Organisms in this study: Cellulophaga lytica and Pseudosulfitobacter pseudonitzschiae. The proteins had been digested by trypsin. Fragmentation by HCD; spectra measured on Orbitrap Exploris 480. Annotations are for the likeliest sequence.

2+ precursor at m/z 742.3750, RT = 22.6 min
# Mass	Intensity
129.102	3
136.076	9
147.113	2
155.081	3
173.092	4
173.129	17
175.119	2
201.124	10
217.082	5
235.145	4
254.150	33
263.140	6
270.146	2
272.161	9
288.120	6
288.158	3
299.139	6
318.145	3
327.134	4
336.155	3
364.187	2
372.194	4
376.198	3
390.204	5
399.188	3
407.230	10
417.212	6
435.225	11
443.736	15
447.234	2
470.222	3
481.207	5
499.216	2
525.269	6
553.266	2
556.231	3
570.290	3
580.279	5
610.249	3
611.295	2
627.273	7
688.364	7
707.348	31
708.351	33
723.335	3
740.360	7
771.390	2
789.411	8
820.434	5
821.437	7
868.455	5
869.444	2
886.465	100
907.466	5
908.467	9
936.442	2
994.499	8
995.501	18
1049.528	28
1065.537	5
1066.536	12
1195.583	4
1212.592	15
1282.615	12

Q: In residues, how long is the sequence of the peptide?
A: 14 amino acid residues.

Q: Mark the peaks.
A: 129.102 -> y1-18, 136.076 -> imm Y, 147.113 -> y1, 155.081 -> b2-18, 173.092 -> b2, 173.129 -> internal-TV-28, 201.124 -> internal-TV, 235.145 -> internal-VY-28, 254.150 -> b3-18, 263.140 -> internal-VY, 272.161 -> b3, 299.139 -> internal-YY-28, 327.134 -> internal-YY, 364.187 -> internal-TVY, 407.230 -> a4, 417.212 -> b4-18, 435.225 -> b4, 443.736 -> y9^2, 525.269 -> y10^2, 580.279 -> b5-18, 688.364 -> y7, 789.411 -> y8, 868.455 -> y9-18, 869.444 -> y9-17, 886.465 -> y9, 1049.528 -> y10, 1212.592 -> y11

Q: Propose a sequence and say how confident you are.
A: ATVYYPTGGNEAIK
Conf.: confident

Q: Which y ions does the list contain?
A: y1, y7, y8, y9, y10 and y11.

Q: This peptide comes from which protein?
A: histidine kinase (Celly_2465, F0RI01, Cellulophaga lytica), residues 269 to 282.

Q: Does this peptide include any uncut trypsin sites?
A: Count: 0.

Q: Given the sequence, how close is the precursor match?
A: Taking 742.3750 as the calculated m/z, the error equals 0.0 ppm.